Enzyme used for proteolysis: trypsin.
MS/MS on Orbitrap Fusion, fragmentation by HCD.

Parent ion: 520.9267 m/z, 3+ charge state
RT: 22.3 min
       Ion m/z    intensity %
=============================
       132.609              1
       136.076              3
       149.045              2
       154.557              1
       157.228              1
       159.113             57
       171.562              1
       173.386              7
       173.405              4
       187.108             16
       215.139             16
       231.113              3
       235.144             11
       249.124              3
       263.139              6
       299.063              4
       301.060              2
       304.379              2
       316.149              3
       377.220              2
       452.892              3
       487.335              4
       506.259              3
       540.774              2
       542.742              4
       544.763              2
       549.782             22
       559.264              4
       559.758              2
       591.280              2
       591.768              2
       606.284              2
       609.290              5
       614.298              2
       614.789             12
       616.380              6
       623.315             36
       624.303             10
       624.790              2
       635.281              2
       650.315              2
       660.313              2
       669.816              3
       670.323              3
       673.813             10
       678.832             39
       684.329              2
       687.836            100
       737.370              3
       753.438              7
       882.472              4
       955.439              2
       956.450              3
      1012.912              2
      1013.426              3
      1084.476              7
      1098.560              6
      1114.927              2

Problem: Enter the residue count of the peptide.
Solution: 13 residues in total.

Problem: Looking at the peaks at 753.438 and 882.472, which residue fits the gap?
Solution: Observed difference: 129.034. Matching residue: glutamate (E). Residue mass: 129.043.

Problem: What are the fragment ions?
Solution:
- 487.335: y4
- 616.380: y5 +E
- 753.438: y6 +H
- 377.220: y6++
- 882.472: y7 +E
- 506.259: y8++ +E
- 1098.560: y9 +S
- 549.782: y9++
- 623.315: y10++ +F
- 687.836: y11++ +E
- 737.370: y12++ +V
- 187.108: b2 +SV
- 316.149: b3 +E
- 540.774: y9-H2O++
- 678.832: y11-H2O++
- 159.113: a2

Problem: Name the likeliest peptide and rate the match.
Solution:
1. SVEFSEEHEALRK [0.99]